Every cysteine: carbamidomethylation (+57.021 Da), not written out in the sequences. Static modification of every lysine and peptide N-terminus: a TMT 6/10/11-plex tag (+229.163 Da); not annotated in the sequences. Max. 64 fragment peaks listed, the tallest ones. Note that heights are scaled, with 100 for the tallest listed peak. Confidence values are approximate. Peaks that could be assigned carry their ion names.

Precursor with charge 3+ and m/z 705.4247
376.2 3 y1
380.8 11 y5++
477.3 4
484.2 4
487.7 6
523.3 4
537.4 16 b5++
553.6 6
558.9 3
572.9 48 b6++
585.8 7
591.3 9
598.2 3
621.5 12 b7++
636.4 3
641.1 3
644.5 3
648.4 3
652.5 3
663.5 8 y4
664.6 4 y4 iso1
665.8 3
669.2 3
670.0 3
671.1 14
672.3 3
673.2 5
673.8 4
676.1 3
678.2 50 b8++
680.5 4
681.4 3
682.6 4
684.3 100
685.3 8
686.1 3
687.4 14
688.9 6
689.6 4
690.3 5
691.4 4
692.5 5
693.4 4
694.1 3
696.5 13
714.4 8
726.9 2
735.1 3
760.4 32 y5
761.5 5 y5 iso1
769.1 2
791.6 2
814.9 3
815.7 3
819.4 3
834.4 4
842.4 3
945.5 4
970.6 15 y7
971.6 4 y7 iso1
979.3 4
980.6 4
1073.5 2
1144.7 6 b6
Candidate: KVCQVAPIPGETK
ID confidence: 99%
Mods: only the fixed ones
Elemental formula: C86[13C]12H167N20[15N]3O25S
Error: -0.7 ppm
Explained intensity: 40%
Backbone bonds with an ion: 6 of 12
From protein: Nucleolar GTP-binding protein 2 (NOG2, P53742)
Residues: 339-351
Organism: Saccharomyces cerevisiae
Precursor neutral mass: 2113.252 Da
Residues the ladder does not order: K1-V5, G10-T12

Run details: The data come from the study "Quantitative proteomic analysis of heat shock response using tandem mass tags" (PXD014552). The origin of the sample is Saccharomyces cerevisiae. Sample details: run type: fraction series; method: TMT 2-plex, multinotch SPS-MS3, Orbitrap Fusion; fraction: super-fraction 11. Low-resolution MS/MS; allow 0.5 m/z on fragment masses.